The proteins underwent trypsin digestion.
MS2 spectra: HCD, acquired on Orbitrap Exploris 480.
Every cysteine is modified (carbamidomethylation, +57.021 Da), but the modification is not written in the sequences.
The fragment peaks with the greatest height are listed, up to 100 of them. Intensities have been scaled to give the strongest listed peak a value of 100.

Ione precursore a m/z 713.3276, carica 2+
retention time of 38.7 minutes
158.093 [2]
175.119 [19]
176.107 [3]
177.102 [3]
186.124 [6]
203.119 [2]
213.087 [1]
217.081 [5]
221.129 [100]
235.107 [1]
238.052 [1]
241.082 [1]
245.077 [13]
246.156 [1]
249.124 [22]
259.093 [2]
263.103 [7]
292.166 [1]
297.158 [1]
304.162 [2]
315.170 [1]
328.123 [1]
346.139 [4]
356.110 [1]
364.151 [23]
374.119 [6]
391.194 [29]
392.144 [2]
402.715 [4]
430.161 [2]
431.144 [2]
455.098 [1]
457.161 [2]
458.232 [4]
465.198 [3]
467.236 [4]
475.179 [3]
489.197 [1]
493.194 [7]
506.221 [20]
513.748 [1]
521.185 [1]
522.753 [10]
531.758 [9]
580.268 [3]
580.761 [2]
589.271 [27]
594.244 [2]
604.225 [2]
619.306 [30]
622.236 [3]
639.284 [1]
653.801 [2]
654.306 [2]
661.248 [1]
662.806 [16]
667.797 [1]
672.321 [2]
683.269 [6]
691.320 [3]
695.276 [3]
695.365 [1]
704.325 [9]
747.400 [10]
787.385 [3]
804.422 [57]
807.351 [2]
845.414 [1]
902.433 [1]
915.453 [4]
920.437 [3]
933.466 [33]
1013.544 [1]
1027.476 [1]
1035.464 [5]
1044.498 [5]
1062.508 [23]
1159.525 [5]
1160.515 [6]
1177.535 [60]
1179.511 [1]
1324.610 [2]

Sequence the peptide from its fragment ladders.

Given a precursor m/z of 713.3276 and a charge of 2+, the neutral mass equals 1424.641 Da.

y ions: C-terminus first, starting mass water plus a proton (19.018):
y1 175.119: +156.101 = R
y2 304.162: +129.043 = E
y3 391.194: +87.032 = S
y4 506.221: +115.027 = D
y5 619.306: +113.085 = L/I
y6 747.400: +128.094 = K
y7 804.422: +57.022 = G
y8 933.466: +129.044 = E
y9 1062.508: +129.042 = E
y10 1177.535: +115.027 = D
y11 1324.610: +147.075 = F
Interval from the last y ion to the full peptide (MH+): 101.04 = T

b ladder (N-terminus first), start = proton (1.007):
b2 249.124: +248.117 = maybe F + T; order not shown
b3 364.151: +115.027 = D
b4 493.194: +129.043 = E
b5 622.236: +129.042 = E
b7 807.351: +185.115 = maybe G + K; order not shown
b8 920.437: +113.086 = L/I
b9 1035.464: +115.027 = D
MH+ less water exceeds the last b ion by 372.17, corresponding to possibly W + W

We match the spectrum to TFDEEGKIDSER, calculated mass 1424.642 Da. The mass differences alone cannot distinguish L from I.

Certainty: very high
Annotation: 221.129 (a2), 1177.535 (y10), 804.422 (y7), 933.466 (y8), 619.306 (y5), 391.194 (y3), 589.271 (y10 2+), 364.151 (b3), 1062.508 (y9), 249.124 (b2), 506.221 (y4), 175.119 (y1), 662.806 (y11 2+), 245.077 (DE internal), 747.400 (y6), 522.753 (y9-H2O 2+), 531.758 (y9 2+), 704.325 (p-H2O 2+), 263.103 (FD internal), 493.194 (b4), 374.119 (DEE internal), 186.124 (GK internal), 1160.515 (y10-NH3), 1159.525 (y10-H2O), 217.081 (SE internal), 1035.464 (b9), 1044.498 (y9-H2O), 915.453 (y8-H2O), 467.236 (y8 2+), 458.232 (y8-H2O 2+), 346.139 (b3-H2O), 402.715 (y7 2+), 920.437 (b8), 475.179 (b4-H2O), 580.268 (y10-H2O 2+), 622.236 (b5), 465.198 (a4), 392.144 (FDE internal), 259.093 (EE internal), 158.093 (y1-NH3), 654.306 (y11-H2O 2+ M+1), 580.761 (y10-NH3 2+), 1324.610 (y11), 653.801 (y11-H2O 2+), 304.162 (y2), 604.225 (b5-H2O), 807.351 (b7), 594.244 (a5), 431.144 (DEEG internal), 356.110 (DEE-H2O internal), 235.107 (FD-CO internal), 902.433 (b8-H2O), 489.197 (y4-NH3), 521.185 (FDEE internal), 241.082 (EE-H2O internal), 661.248 (b6-H2O)